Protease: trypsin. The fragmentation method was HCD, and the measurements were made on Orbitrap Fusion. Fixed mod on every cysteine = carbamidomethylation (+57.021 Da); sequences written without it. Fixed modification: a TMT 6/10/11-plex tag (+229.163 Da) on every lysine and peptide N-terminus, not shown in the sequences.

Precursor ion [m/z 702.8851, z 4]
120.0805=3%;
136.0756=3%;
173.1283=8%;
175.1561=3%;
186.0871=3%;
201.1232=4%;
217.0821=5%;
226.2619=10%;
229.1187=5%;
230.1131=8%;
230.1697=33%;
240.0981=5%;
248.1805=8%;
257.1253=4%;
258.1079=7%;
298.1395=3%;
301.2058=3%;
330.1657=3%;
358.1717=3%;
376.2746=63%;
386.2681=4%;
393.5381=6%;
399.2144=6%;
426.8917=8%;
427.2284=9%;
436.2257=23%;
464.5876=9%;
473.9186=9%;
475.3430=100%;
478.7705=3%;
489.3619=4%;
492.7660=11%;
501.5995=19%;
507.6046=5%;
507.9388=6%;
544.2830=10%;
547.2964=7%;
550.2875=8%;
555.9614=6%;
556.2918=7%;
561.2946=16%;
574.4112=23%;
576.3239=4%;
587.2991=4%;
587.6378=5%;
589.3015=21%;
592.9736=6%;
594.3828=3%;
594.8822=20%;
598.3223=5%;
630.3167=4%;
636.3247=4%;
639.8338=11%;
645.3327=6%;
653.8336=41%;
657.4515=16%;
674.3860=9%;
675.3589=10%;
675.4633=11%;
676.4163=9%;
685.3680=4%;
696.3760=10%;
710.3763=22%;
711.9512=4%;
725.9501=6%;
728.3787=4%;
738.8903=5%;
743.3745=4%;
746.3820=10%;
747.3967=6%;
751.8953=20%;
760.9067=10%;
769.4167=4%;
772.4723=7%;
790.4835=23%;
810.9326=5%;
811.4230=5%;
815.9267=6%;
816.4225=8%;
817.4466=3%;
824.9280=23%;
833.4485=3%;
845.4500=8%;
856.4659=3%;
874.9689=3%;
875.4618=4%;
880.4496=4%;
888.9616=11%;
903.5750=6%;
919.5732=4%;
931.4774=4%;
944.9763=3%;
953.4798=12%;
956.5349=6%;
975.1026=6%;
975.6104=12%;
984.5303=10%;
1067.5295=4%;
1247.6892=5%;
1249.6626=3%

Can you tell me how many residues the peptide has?
Number of residues: 22.

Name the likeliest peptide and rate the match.
RGAGMPGQHGQITQQELDTVVK
Est. probability: 99%

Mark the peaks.
TV-CO internal 173.1283, GQ internal 186.0871, TV internal 201.1232, DT internal 217.0821, LD internal 229.1187, TQ internal 230.1131, whole tag 230.1697, QE-H2O internal 240.0981, QQ internal 257.1253, QE internal 258.1079, LDT internal 330.1657, TQQ internal 358.1717, y1 376.2746, b1 386.2681, b10+++ 393.5381, b11+++ 436.2257, b12+++ 473.9186, y2 475.3430, b8++ 492.7660, b13+++ 507.6046, b13+++ isotope 507.9388, b14+++ 550.2875, b9++ 561.2946, y3 574.4112, b15+++ 592.9736, b11++ 653.8336, y4-H2O 657.4515, y4 675.4633, b5-NH3 685.3680, b12++ 710.3763, b13-H2O++ 751.8953, b13++ 760.9067, y5-H2O 772.4723, y5 790.4835, b14-H2O++ 815.9267, b14-NH3++ 816.4225, b14++ 824.9280, b7 856.4659, b15-NH3++ 880.4496, b15++ 888.9616, y6 903.5750, b16-NH3++ 944.9763, b16++ 953.4798, b8 984.5303, b18++ 1067.5295

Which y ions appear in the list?
y1, y2, y3, y4, y5 and y6.

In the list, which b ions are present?
b1, b7, b8, b9, b10, b11, b12, b13, b14, b15, b16 and b18.